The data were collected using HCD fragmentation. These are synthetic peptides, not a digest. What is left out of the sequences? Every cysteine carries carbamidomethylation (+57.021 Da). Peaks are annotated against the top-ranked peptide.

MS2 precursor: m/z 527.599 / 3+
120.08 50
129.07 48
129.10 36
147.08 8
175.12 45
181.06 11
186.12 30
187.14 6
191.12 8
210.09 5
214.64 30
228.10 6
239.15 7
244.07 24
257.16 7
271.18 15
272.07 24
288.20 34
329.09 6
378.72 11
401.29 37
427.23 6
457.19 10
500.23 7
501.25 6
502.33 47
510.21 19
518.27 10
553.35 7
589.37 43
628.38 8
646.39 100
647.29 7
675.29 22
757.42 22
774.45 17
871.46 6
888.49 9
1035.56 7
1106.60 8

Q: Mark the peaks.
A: {"immonium F": 120.08, "y1": 175.12, "int. GK": 186.12, "int. GKA": 257.16, "y2-NH3": 271.18, "b2-H2O": 272.07, "y2": 288.20, "b3-H2O": 329.09, "y7-H2O++": 378.72, "y3": 401.29, "b4-H2O": 457.19, "y4": 502.33, "y5": 589.37, "y6-H2O": 628.38, "y6": 646.39, "b12++": 647.29, "b6-H2O": 675.29, "y7-NH3": 757.42, "y7": 774.45, "y8-NH3": 871.46, "y8": 888.49, "y9": 1035.56, "y10": 1106.60}

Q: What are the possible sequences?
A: {"ECGKAFNQGSTLIR": "99%"}

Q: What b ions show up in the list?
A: b12.